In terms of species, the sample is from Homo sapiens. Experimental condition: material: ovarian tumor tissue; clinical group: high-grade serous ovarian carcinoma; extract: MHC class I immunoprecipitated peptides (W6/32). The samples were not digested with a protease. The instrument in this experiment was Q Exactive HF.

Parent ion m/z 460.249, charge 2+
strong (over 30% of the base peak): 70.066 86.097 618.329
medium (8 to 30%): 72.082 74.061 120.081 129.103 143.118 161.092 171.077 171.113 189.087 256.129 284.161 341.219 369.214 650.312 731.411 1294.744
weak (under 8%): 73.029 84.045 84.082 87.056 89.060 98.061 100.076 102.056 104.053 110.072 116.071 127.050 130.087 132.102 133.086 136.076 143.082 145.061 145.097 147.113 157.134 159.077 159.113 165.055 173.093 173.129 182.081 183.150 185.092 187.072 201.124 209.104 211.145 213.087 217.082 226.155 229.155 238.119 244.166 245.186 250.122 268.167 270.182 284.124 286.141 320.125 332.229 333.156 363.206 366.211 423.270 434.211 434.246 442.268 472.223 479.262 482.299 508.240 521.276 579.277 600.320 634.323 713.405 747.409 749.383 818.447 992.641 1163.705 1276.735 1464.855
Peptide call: TSLPSAICK
Reliability: firm
Could also be: none
Modifications: none
Molecular formula: C39H70N10O13S
Protein's organism: Homo sapiens
Observed mass: 918.483 Da
Residues whose order the peaks leave open: none
Fragment assignments: 70.066 = imm. P, 74.061 = a1+, 84.082 = imm. K-NH3, 86.097 = imm. L/I, 129.103 = y1-H2O+, 130.087 = y1-NH3+, 147.113 = y1+, 159.077 = internal SA, 161.092 = a2+, 171.077 = b2-H2O+, 173.129 = internal SL-CO, 183.150 = internal LP-CO, 185.092 = internal PS, 189.087 = b2+, 201.124 = internal SL, 211.145 = internal LP, 238.119 = internal PSA-H2O, 250.122 = y2+, 256.129 = internal PSA, 284.161 = b3-H2O+, 363.206 = y3+, 366.211 = y7++, 369.214 = internal LPSA, 434.246 = y4+, 472.223 = internal PSAIC, 521.276 = y5+, 600.320 = y6-H2O+, 618.329 = y6+, 713.405 = y7-H2O+, 731.411 = y7+, 818.447 = y8+